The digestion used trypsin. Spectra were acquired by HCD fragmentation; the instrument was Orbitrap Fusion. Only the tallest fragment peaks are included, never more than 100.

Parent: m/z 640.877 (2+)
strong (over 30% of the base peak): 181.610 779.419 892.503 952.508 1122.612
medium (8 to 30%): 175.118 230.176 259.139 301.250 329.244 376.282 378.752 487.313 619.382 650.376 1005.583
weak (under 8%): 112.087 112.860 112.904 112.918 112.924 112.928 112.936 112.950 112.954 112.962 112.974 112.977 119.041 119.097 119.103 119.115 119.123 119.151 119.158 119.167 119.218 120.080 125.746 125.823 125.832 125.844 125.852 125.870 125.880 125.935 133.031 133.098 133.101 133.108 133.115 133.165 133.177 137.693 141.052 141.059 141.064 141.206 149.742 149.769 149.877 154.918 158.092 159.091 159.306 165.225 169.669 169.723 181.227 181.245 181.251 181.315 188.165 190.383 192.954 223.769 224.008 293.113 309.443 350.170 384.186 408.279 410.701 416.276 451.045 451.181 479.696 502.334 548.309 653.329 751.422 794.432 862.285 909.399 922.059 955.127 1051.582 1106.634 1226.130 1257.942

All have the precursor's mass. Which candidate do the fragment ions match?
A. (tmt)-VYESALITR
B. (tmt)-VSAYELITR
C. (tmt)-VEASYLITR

B: (tmt)-VSAYELITR.

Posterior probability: 0.99
What each peak is:
| m/z | ion |
|---|---|
| 175.118 | y1 |
| 502.334 | y4 |
| 794.432 | y6 |
| 952.508 | y8 |
| 329.244 | b1 |
| 416.276 | b2 |
| 487.313 | b3 |
| 650.376 | b4 |
| 779.419 | b5 |
| 892.503 | b6 |
| 1005.583 | b7 |
| 1106.634 | b8 |
| 158.092 | y1-NH3 |
| 259.139 | y2-NH3 |
| 301.250 | a1 |
| 751.422 | a5 |
| 451.181 | SAYE internal |
| 112.087 | immonium R-NH3 |